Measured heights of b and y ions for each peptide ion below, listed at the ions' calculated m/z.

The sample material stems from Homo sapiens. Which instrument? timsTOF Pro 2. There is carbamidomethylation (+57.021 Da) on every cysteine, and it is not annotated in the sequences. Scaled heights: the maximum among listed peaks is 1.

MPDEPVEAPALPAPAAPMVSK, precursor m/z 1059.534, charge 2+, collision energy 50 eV
pic 333.21 intensité 0.725 y3
pic 473.17 intensité 0.322 b4
pic 561.31 intensité 1.000 y5
pic 632.34 intensité 0.429 y6
pic 669.29 intensité 0.434 b6
pic 798.33 intensité 0.227 b7
pic 800.43 intensité 0.687 y8
pic 869.37 intensité 0.313 b8
pic 871.47 intensité 0.322 y9
pic 968.52 intensité 0.438 y10
pic 1081.61 intensité 0.262 y11
pic 1150.54 intensité 0.150 b11
pic 1249.70 intensité 0.159 y13
pic 1320.73 intensité 0.588 y14

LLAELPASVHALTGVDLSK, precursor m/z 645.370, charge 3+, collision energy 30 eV
pic 298.21 intensité 0.500 b3
pic 462.26 intensité 0.605 y4
pic 540.34 intensité 0.090 b5
pic 618.35 intensité 0.505 y6
pic 649.36 intensité 0.338 y13^2
pic 697.89 intensité 0.700 y14^2
pic 719.39 intensité 0.105 y7
pic 754.43 intensité 1.000 y15^2
pic 818.95 intensité 0.652 y16^2
pic 832.48 intensité 0.519 y8
pic 854.47 intensité 0.724 y17^2
pic 903.51 intensité 0.300 y9
pic 911.01 intensité 0.490 y18^2
pic 1040.57 intensité 0.571 y10
pic 1139.64 intensité 0.276 y11
pic 1297.71 intensité 0.043 y13
pic 1394.76 intensité 0.219 y14

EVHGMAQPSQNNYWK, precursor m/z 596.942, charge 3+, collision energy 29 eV
pic 333.19 intensité 0.675 y2
pic 423.20 intensité 1.000 b4
pic 496.26 intensité 0.492 y3
pic 518.75 intensité 0.675 y8^2
pic 533.24 intensité 0.345 b10^2
pic 554.24 intensité 0.586 b5
pic 590.26 intensité 0.335 b11^2
pic 610.30 intensité 0.398 y4
pic 625.28 intensité 0.785 b6
pic 724.34 intensité 0.278 y5
pic 753.33 intensité 0.817 b7
pic 852.40 intensité 0.335 y6
pic 937.42 intensité 0.817 b9
pic 939.43 intensité 0.345 y7
pic 1036.48 intensité 0.188 y8

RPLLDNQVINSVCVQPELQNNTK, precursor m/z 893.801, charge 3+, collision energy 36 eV
pic 423.72 intensité 1.000 y7^2
pic 468.77 intensité 0.866 b8^2
pic 472.25 intensité 0.837 y8^2
pic 476.25 intensité 0.537 y4
pic 525.31 intensité 0.406 b9^2
pic 536.28 intensité 0.500 y9^2
pic 582.33 intensité 0.663 b10^2
pic 595.36 intensité 0.582 b5
pic 604.30 intensité 0.500 y5
pic 625.85 intensité 0.659 b11^2
pic 665.82 intensité 0.378 y11^2
pic 675.38 intensité 0.626 b12^2
pic 709.40 intensité 0.378 b6
pic 715.36 intensité 0.659 y12^2
pic 717.39 intensité 0.228 y6
pic 755.40 intensité 0.496 b13^2
pic 758.87 intensité 0.378 y13^2
pic 804.93 intensité 0.837 b14^2
pic 815.90 intensité 0.358 y14^2
pic 837.46 intensité 0.122 b7
pic 846.43 intensité 0.081 y7
pic 868.96 intensité 0.915 b15^2
pic 872.44 intensité 0.821 y15^2
pic 936.53 intensité 0.203 b8
pic 943.48 intensité 0.902 y8
pic 1038.55 intensité 0.451 b18^2
pic 1049.61 intensité 0.317 b9
pic 1071.54 intensité 0.281 y9
pic 1159.60 intensité 0.289 b20^2
pic 1163.65 intensité 0.150 b10
pic 1170.61 intensité 0.321 y10
pic 1216.62 intensité 0.342 b21^2
pic 1330.64 intensité 0.715 y11
pic 1349.75 intensité 0.171 b12
pic 1509.78 intensité 0.350 b13

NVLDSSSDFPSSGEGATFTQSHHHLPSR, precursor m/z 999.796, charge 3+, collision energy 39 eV
pic 442.23 intensité 0.409 b4
pic 472.29 intensité 0.836 y4
pic 818.35 intensité 0.786 b8
pic 965.42 intensité 0.302 b9
pic 1016.98 intensité 0.145 y19^2
pic 1195.02 intensité 0.805 b23^2
pic 1392.63 intensité 1.000 y26^2

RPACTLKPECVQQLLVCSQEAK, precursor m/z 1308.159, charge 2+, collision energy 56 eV
pic 325.20 intensité 1.000 b3
pic 562.28 intensité 0.795 y5
pic 722.31 intensité 0.977 y6
pic 821.38 intensité 0.670 y7
pic 827.46 intensité 0.739 b7
pic 934.47 intensité 0.875 y8
pic 1312.65 intensité 0.511 b11

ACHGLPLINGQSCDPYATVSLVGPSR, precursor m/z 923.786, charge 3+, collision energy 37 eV
pic 416.23 intensité 0.257 y4
pic 515.29 intensité 0.359 y5
pic 539.24 intensité 0.364 b5
pic 715.41 intensité 0.097 y7
pic 749.38 intensité 1.000 b7
pic 814.48 intensité 0.388 y8
pic 862.46 intensité 0.374 b8
pic 915.53 intensité 0.398 y9
pic 927.92 intensité 0.160 b17^2
pic 1128.03 intensité 0.364 b21^2
pic 1161.58 intensité 0.427 b11
pic 1177.57 intensité 0.646 b22^2
pic 1246.68 intensité 0.281 y12

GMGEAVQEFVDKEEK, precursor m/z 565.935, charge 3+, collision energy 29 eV
pic 405.20 intensité 0.285 y3
pic 447.73 intensité 0.299 y7^2
pic 533.29 intensité 0.080 y4
pic 576.28 intensité 0.255 y9^2
pic 648.32 intensité 0.146 y5
pic 661.34 intensité 0.195 y11^2
pic 725.86 intensité 0.379 y12^2
pic 747.39 intensité 0.155 y6
pic 754.37 intensité 1.000 y13^2
pic 894.46 intensité 0.318 y7
pic 1023.50 intensité 0.163 y8
pic 1151.56 intensité 0.138 y9
pic 1321.66 intensité 0.125 y11

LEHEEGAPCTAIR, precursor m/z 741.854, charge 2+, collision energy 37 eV
pic 288.20 intensité 0.836 y2
pic 380.19 intensité 0.359 b3
pic 460.29 intensité 0.303 y4
pic 509.24 intensité 0.770 b4
pic 620.32 intensité 0.286 y5
pic 638.28 intensité 0.216 b5
pic 695.30 intensité 0.303 b6
pic 717.37 intensité 0.428 y6
pic 766.34 intensité 1.000 b7
pic 788.41 intensité 0.251 y7
pic 845.43 intensité 0.505 y8
pic 974.47 intensité 0.359 y9
pic 1103.52 intensité 0.216 y10
pic 1308.59 intensité 0.153 b12
pic 1369.62 intensité 0.125 y12

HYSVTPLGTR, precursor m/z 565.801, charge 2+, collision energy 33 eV
pic 301.13 intensité 1.000 b2
pic 543.32 intensité 0.966 y5
pic 644.37 intensité 0.646 y6
pic 743.44 intensité 0.594 y7
pic 798.41 intensité 0.366 b7
pic 830.47 intensité 0.303 y8
pic 855.44 intensité 0.217 b8
pic 956.48 intensité 0.686 b9
pic 993.54 intensité 0.463 y9